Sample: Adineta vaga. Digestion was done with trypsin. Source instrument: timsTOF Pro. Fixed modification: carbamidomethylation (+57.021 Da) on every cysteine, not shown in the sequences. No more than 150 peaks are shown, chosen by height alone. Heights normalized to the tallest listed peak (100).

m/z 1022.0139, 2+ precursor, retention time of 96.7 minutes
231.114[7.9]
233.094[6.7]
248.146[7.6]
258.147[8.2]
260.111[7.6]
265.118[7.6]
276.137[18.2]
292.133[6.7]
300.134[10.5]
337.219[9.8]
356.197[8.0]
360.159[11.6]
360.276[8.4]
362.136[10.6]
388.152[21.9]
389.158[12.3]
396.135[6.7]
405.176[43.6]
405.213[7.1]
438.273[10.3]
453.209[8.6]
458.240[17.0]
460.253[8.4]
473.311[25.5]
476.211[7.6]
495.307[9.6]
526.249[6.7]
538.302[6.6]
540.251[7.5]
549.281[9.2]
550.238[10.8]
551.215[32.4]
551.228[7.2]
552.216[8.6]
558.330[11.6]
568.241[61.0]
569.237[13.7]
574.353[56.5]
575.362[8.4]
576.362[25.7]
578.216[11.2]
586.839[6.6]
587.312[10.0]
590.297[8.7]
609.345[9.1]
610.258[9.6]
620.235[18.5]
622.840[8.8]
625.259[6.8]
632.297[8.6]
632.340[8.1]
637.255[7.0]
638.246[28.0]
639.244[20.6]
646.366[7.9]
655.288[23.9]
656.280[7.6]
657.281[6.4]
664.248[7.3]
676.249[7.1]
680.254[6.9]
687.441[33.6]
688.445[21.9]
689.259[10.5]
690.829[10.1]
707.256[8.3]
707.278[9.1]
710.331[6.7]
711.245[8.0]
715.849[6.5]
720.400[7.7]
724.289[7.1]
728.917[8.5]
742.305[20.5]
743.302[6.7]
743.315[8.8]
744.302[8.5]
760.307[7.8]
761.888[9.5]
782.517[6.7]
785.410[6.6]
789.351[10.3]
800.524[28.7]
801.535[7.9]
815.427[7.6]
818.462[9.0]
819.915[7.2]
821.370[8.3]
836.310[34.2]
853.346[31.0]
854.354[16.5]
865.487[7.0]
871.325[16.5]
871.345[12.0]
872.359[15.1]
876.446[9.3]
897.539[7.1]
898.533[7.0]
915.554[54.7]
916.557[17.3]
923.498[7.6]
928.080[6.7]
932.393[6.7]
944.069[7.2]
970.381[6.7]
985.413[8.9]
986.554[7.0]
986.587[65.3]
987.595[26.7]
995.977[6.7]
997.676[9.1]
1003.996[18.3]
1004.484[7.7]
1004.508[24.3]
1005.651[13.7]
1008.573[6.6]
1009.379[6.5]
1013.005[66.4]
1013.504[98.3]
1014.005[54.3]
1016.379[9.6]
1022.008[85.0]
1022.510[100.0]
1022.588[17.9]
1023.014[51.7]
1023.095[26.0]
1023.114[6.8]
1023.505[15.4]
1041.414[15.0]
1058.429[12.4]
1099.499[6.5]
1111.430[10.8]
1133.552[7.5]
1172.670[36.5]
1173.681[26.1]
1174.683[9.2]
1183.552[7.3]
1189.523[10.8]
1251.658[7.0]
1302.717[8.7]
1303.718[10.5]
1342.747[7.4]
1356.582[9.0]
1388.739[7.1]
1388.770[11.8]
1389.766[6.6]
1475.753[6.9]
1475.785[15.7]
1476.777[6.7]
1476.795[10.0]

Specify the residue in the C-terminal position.
Lysine, symbol K.

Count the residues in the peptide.
17 residues.

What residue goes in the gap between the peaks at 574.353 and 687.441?
The gap equals 113.088 and corresponds to leucine or isoleucine (L/I), which has a residue mass of 113.084.

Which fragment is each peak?
b2 at 276.14; b3-NH3 at 388.15; b3-NH3 isotope at 389.16; b3 at 405.18; y4 at 473.31; b4-H2O at 550.24; b4-NH3 at 551.22; b4-NH3 isotope at 552.22; b4 at 568.24; y5 at 574.35; y10++ at 586.84; b5-H2O at 637.26; b5-NH3 at 638.25; b5-NH3 isotope at 639.24; y6 at 687.44; y6 isotope at 688.45; b6-H2O at 724.29; b6 at 742.31; b6 isotope at 743.30; y7-H2O at 782.52; y7 at 800.52; y14++ at 819.92; b7-H2O at 853.35; b7-H2O isotope at 854.35; b7 at 871.35; y8-H2O at 897.54; y8 at 915.55; y8 isotope at 916.56; y9 at 986.59; y9 isotope at 987.60; precursor-H2O++ at 1013.01; precursor-NH3++ at 1013.50; precursor-NH3++ isotope at 1014.01; precursor++ at 1022.01; precursor++ isotope at 1022.51; precursor++ 2nd isotope at 1023.01; b9-NH3 at 1111.43; y10 at 1172.67; y10 isotope at 1173.68; y10 2nd isotope at 1174.68; b11 at 1356.58; y12 at 1388.74; y13 at 1475.79; y13 isotope at 1476.78; y13 isotope at 1476.80

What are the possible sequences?
QFEYSSEWADLITNLVK
Match confidence: near certain, 99%

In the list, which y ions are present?
y4, y5, y6, y7, y8, y9, y10, y12, y13 and y14.

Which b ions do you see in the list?
b2, b3, b4, b6, b7 and b11.

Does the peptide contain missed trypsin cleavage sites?
No site was missed.